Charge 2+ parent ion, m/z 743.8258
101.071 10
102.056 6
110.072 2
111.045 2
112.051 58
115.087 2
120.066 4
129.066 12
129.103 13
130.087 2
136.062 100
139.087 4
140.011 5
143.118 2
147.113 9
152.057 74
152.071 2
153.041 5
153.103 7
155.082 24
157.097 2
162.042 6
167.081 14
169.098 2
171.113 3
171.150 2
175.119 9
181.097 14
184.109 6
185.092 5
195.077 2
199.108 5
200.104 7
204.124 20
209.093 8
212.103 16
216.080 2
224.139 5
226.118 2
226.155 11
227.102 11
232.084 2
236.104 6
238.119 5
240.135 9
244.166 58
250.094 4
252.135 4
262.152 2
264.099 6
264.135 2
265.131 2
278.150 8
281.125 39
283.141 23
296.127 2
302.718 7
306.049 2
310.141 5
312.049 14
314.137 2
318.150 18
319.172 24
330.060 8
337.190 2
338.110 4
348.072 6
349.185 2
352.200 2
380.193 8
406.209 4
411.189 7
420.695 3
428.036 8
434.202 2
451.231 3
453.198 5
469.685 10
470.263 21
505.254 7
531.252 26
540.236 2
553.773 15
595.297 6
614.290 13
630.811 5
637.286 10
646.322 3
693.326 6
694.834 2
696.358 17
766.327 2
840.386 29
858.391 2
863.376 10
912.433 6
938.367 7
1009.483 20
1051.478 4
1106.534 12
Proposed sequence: GAAT[+79.9663]PPSEPEPEPK
Reliability: 99%
Modifications: phosphorylation on T4 | Molecular formula: C61H96N15O26P | Theoretical neutral mass: 1485.6389 Da | Precursor mass error: -1.2 ppm | Matched intensity: 29% | Bonds covered: 9 of 13 | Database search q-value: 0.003 | Protein match: Uncharacterized protein (NCU06742, Q1K8U1) | Protein positions: 271-284 | Specificity: one end was not made by the enzyme | Order taken from the database: G1-A2, S7-E8, P9-E10, P11-E12
Ion assignments:
mz,ion
147.113,y1
244.166,y2
470.263,y4
696.358,y6
912.433,y8
1009.483,y9
1106.534,y10
553.773,y10++
129.066,b2
200.104,b3
129.103,y1-H2O
130.087,y1-NH3
226.155,y2-H2O
595.297,y11-H3PO4++
630.811,y12-H3PO4++
283.141,b4-H3PO4
380.193,b5-H3PO4
693.326,b8-H3PO4
101.071,a2
694.834,p-H3PO4++
296.127,internal-PSE-H2O
314.137,internal-PSE
411.189,internal-PPSE
453.198,internal-EPEP
637.286,internal-PPSEPE
102.056,immonium E

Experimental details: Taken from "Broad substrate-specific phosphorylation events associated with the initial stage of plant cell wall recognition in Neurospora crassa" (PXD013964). The sample was taken from Neurospora crassa. Mycelia lysed, reduced, alkylated, trypsin digested, C18 desalted; 200 µg peptides enriched for phosphopeptides by Fe3+-NTA IMAC; label-free LC-MS/MS on Q Exactive (HF) for global and phospho-proteome. Protease for the digest: trypsin.